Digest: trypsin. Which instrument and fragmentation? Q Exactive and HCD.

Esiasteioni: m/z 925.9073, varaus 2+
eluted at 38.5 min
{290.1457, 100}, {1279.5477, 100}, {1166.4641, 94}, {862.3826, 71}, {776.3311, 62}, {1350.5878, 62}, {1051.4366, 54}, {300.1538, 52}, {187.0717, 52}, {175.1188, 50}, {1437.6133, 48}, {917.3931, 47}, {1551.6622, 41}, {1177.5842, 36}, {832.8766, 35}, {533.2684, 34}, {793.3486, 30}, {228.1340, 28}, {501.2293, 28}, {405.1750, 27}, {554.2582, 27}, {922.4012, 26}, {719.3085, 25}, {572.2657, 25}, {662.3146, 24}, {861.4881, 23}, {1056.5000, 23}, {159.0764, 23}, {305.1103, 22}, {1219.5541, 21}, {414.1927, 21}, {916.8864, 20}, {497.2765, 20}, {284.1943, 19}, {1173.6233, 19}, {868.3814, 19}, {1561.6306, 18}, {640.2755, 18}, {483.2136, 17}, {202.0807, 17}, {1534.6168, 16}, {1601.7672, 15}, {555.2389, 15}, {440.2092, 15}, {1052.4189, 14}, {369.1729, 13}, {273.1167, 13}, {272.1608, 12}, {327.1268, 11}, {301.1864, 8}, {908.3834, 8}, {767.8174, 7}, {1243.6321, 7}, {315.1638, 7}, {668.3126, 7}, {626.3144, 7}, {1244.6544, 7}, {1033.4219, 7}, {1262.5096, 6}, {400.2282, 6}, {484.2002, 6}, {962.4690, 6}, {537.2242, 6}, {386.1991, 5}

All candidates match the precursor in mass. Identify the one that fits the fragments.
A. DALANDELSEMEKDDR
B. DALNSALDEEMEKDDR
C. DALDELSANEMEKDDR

B, that is, DALNSALDEEMEKDDR.

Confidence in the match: almost certain
Marked peaks: 159.0764 [a2], 175.1188 [y1], 187.0717 [b2], 202.0807 [int NS], 228.1340 [int LN], 272.1608 [a3], 273.1167 [y2-17], 290.1457 [y2], 300.1538 [b3], 315.1638 [int LNS], 405.1750 [y3], 414.1927 [b4], 483.2136 [b5-18], 484.2002 [b5-17], 501.2293 [b5], 533.2684 [y4], 554.2582 [b6-18], 555.2389 [b6-17], 572.2657 [b6], 640.2755 [y10^2+], 662.3146 [y5], 719.3085 [y12^2+], 767.8174 [y13-17^2+], 776.3311 [y13^2+], 793.3486 [y6], 832.8766 [y14^2+], 868.3814 [y15^2+], 917.3931 [precursor-17^2+], 922.4012 [y7], 1033.4219 [y8-18], 1051.4366 [y8], 1166.4641 [y9], 1262.5096 [y10-17], 1279.5477 [y10], 1350.5878 [y11], 1437.6133 [y12], 1534.6168 [y13-17], 1551.6622 [y13]